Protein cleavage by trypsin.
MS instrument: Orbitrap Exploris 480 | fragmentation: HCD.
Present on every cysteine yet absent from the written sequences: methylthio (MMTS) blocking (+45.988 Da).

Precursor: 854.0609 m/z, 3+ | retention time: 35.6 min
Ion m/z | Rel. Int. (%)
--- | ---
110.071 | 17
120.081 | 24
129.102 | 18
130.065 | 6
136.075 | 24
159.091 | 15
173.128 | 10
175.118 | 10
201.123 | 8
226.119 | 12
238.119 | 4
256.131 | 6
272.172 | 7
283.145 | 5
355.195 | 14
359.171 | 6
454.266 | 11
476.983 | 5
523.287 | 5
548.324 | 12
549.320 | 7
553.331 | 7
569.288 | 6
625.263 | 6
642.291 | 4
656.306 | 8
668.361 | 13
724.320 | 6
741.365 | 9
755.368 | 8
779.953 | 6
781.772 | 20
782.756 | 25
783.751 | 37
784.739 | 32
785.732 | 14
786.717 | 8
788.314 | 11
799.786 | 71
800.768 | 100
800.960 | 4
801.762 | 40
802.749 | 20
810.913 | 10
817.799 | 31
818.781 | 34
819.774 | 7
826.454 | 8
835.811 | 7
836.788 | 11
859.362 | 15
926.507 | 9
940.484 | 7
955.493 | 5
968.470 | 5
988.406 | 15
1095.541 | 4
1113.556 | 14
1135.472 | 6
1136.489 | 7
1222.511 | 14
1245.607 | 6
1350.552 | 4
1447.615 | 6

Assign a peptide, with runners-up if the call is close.
KPDDWVITGTPQSFEAYACMVR
Certainty: confident, 99%
Next best: nothing close

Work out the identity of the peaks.
immonium Y (136.075) | immonium F (120.081) | y8 (988.406) | immonium W (159.091) | y7 (859.362) | b10 (1113.556) | y10 (1222.511) | y6 (788.314) | y1 (175.118) | b6 (741.365) | y12^2 (724.320) | y9 (1135.472) | y12 (1447.615) | y5 (625.263) | internal GTP (256.131) | b17^2 (968.470) | b8 (955.493) | internal GTP-H2O (238.119) | b10-H2O (1095.541) | b5 (642.291) | y11 (1350.552)

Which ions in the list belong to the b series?
b5, b6, b8, b10 and b17.

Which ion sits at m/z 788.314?
The m/z 788.314 peak is y6, meaning the last 6 residues (YACMVR), charge 1+.